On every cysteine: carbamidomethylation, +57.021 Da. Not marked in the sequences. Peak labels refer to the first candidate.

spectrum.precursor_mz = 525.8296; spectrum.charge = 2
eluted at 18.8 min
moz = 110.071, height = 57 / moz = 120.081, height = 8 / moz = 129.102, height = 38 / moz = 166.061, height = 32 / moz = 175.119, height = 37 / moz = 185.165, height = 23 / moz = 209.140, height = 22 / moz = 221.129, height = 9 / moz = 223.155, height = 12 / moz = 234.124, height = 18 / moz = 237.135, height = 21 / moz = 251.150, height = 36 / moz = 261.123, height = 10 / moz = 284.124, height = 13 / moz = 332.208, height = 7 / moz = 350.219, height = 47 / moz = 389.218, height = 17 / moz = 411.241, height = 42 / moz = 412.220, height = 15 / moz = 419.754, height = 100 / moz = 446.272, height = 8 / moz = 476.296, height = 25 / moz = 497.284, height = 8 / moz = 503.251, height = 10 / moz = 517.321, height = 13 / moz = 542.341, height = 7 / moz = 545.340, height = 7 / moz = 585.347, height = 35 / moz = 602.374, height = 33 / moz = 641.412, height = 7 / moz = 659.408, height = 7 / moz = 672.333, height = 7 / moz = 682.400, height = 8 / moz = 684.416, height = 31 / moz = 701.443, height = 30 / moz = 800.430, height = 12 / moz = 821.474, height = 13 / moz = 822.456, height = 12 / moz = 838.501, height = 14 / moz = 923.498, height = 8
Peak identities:
  175.119 y(1)
  602.374 y(5)
  701.443 y(6)
  838.501 y(7)
  419.754 y(7)^2
  476.296 y(8)^2
  350.219 b(3)
  585.347 y(5)-17
  684.416 y(6)-17
  821.474 y(7)-17
  411.241 y(7)-17^2
  332.208 b(3)-18
  185.165 a(2)
  517.321 precursor-17^2
  209.140 internal-HV-28
  223.155 internal-IH-28
  237.135 internal-HV
  251.150 internal-IH
  110.071 immonium H
Peptide: VIHVTGRLR
Confidence: 0.99
Alternatives: n/a
Chemical formula: C46H83N17O11; Precursor mass error: -1.1 ppm; Observed mass: 1049.645 Da; Residues whose order the peaks leave open: T5-L8

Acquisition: Fragmentation technique: HCD. The peptides are synthetic standards.